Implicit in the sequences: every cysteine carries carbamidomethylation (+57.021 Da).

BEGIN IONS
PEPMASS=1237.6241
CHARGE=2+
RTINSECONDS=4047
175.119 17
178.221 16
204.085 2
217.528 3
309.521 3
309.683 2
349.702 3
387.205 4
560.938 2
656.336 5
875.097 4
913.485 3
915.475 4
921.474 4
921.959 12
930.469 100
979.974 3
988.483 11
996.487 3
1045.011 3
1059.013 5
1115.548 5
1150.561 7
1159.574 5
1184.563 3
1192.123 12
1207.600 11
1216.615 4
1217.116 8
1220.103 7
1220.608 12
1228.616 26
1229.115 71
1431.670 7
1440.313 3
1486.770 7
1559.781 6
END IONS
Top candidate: LLCLDGSRKSVQEFANCHLAR, 0.90
Modifications: only the fixed ones | Chemical formula: C104H172N34O32S2 | Calculated mass: 2473.2318 Da | Precursor error: +0.7 ppm | Matched intensity: 71% | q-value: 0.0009 | Precursor neutral mass: 2473.234 Da | Residues whose order the peaks leave open: L1-C3, L4-D5, G6-R8, S10-E13, F14-N16, C17-A20
Peak annotations:
m/z 175.12: y1
m/z 387.21: b3
m/z 656.34: y5
m/z 915.48: b8
m/z 921.47: y16-H2O++
m/z 921.96: y16-NH3++
m/z 930.47: y16++
m/z 988.48: y8
m/z 1115.55: y19-H2O++
m/z 1150.56: b20++
m/z 1228.62: parent-H2O++
m/z 1229.12: parent-NH3++
m/z 1431.67: y12
m/z 1486.77: b13
m/z 1559.78: y13

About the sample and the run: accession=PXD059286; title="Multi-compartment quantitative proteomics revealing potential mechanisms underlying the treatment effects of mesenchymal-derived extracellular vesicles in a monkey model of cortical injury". Sample source (organism): Macaca mulatta. The sample: material: depleted plasma; health: cortical injury of primary motor cortex; time: 14 days after injury (before second infusion). The protease here was trypsin. MS2 spectra: HCD, acquired on Orbitrap Fusion Lumos.